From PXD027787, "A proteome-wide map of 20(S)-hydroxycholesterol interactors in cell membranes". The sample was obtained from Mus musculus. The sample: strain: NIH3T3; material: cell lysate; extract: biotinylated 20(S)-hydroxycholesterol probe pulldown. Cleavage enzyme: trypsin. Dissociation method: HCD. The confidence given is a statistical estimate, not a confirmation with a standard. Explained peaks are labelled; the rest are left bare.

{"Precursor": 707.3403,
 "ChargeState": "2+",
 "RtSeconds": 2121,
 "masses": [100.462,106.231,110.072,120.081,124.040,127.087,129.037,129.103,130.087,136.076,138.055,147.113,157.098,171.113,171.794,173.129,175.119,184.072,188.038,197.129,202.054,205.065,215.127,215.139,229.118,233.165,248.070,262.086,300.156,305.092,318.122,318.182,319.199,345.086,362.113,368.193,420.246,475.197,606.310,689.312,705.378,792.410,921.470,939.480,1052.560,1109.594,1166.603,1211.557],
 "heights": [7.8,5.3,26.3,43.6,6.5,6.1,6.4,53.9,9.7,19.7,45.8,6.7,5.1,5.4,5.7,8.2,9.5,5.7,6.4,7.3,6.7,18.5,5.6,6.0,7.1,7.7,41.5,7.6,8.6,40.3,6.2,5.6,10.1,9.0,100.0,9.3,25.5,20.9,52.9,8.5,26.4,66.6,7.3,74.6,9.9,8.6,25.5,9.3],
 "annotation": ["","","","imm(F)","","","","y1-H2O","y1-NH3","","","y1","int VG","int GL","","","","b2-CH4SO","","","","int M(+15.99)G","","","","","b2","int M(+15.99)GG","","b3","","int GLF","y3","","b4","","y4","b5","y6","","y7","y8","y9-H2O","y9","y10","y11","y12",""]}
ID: (+43.01)-GM(+15.99)GGLFSVGETTAK (strong)
Modifications: carbamylation on the N-terminus and oxidation on M2
Elemental formula: C59H96N16O22S
Theoretical neutral mass: 1412.6606 Da
Mass error: +3.9 ppm
Cleavages seen: 10 of 13
Protein's organism: Mus musculus
Measured neutral mass: 1412.666 Da